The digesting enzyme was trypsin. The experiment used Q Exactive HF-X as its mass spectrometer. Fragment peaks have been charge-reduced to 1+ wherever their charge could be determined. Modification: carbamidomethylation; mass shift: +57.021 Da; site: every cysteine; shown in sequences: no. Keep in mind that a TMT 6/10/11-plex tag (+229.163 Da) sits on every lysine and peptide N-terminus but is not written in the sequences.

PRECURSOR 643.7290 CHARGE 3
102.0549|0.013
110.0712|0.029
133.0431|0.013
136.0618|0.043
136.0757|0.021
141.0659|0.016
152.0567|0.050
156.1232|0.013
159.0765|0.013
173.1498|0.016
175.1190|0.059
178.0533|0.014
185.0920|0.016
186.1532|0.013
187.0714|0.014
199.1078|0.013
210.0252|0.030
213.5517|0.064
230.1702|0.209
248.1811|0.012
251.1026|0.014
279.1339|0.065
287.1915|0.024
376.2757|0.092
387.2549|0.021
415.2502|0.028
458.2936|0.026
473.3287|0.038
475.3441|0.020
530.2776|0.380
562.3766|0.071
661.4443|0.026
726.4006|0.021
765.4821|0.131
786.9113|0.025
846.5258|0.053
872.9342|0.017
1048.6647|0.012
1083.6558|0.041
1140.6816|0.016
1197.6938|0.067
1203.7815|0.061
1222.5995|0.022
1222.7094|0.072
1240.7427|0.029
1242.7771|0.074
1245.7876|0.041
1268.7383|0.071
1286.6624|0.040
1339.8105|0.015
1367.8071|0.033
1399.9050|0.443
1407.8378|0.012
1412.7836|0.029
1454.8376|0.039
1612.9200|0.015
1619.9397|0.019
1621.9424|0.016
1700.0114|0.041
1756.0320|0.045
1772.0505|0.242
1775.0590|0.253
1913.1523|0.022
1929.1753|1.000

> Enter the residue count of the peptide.
Residues: 12.

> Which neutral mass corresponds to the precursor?
The neutral mass is 1928.165 Da, from (m/z − 1.00728) × 3.

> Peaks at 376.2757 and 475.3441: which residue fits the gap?
Gap of 99.0684 observed, consistent with residue mass 99.0684 for valine (V).

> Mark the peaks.
376.2757 -> y1 | 475.3441 -> y2 | 562.3766 -> y3 | 661.4443 -> y4 | 846.5258 -> y6 | 1203.7815 -> y7 | 1399.9050 -> y9 | 287.1915 -> b1 | 415.2502 -> b2 | 530.2776 -> b3 | 726.4006 -> b5 | 1083.6558 -> b6 | 1140.6816 -> b7 | 1268.7383 -> b8 | 1367.8071 -> b9 | 1454.8376 -> b10 | 387.2549 -> a2 | 1240.7427 -> a8 | 1339.8105 -> a9 | 1929.1753 -> precursor | 230.1702 -> whole tag

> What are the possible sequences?
1) GQDPVKGQVSVK, secure

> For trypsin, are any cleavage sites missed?
1 (after K6).

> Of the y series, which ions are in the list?
y1, y2, y3, y4, y6, y7 and y9.

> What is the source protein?
Elafin (PI3, P19957), residues 43 to 54.

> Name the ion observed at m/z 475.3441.
The ion y2 accounts for m/z 475.3441: the last 2 residues (VK), charge 1+.